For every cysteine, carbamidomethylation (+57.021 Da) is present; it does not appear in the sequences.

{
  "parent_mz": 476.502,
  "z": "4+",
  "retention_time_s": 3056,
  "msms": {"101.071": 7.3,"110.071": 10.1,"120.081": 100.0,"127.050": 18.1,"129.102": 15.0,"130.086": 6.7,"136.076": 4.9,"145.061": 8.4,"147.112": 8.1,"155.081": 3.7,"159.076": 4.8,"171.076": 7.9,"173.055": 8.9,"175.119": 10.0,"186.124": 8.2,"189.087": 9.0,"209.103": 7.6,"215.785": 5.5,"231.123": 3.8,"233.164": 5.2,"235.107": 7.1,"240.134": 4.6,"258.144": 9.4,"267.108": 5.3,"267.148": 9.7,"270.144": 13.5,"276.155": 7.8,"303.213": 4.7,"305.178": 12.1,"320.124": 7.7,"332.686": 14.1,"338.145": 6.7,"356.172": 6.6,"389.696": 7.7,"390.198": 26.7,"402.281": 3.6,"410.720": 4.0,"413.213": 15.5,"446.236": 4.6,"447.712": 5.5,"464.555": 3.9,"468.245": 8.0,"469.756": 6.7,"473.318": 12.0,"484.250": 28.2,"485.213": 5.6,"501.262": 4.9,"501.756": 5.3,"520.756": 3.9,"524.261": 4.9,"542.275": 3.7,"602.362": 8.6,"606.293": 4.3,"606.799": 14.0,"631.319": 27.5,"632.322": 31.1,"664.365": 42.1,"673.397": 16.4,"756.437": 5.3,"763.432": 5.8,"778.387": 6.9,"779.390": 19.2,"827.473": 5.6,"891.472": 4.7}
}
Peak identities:
175.12,y1 +R
303.21,y2 +K
402.28,y3 +V
473.32,y4 +A
602.36,y5 +E
673.40,y6 +A
410.72,y7 2+ +M(+15.99)
891.47,y8 +A
446.24,y8 2+
258.14,b2 +EK
542.28,b4 +HF
756.44,y7-CH4SO
827.47,y8-CH4SO
501.26,y9-H2O 2+
501.76,y9-NH3 2+
240.13,b2-H2O
524.26,b4-H2O
606.80,b11-H2O 2+
101.07,Imm-Q
110.07,Imm-H
120.08,Imm-F
ID: EKHFITGAQAM(+15.99)AEAVKR
Match confidence: confident
PTMs: oxidation on M11 | Molecular formula: C82H135N25O25S | Theoretical neutral mass: 1901.9782 Da | Backbone bonds with an ion: 10 of 16 | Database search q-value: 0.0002 | Measured neutral mass: 1901.979 Da

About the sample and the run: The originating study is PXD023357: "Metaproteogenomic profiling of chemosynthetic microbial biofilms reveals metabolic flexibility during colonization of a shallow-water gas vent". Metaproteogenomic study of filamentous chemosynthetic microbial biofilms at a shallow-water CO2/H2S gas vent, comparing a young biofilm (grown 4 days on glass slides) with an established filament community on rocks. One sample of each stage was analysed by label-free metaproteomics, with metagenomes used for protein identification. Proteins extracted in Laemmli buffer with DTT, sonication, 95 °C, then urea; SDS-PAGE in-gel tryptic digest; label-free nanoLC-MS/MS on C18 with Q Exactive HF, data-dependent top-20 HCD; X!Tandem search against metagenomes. Sample conditions: organism: microbial mat metagenome (Epsilon- and Gammaproteobacteria); material: filamentous microbial biofilm; setting: shallow-water marine gas vent, about 3 m depth; extract: total protein, Laemmli buffer and urea, in-gel trypsin digest; method: label-free nanoLC-MS/MS, C18, Q Exactive HF, data-dependent acquisition. Cleaved with trypsin.